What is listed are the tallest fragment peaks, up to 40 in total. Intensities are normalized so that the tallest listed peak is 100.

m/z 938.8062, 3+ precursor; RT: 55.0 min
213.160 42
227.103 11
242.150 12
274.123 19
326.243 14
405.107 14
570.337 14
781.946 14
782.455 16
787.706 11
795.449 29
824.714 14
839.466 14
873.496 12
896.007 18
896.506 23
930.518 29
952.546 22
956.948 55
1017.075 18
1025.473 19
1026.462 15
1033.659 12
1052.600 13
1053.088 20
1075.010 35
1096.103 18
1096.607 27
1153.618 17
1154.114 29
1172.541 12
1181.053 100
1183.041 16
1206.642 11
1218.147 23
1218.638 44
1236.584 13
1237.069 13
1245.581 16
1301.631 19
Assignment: no confident match
Neutral mass: 2813.397 Da

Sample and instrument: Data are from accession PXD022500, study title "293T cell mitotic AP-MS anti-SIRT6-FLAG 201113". Species sampled: Homo sapiens. Recorded for this sample: strain: HEK293T; material: cells; treatment: paclitaxel (mitotic arrest); time: mitosis; medium: DMEM with 10% fetal bovine serum; extract: anti-FLAG immunoprecipitation, in-gel digest. enzyme=trypsin. The mass spectrometer used was Q Exactive HF, with HCD as the fragmentation method.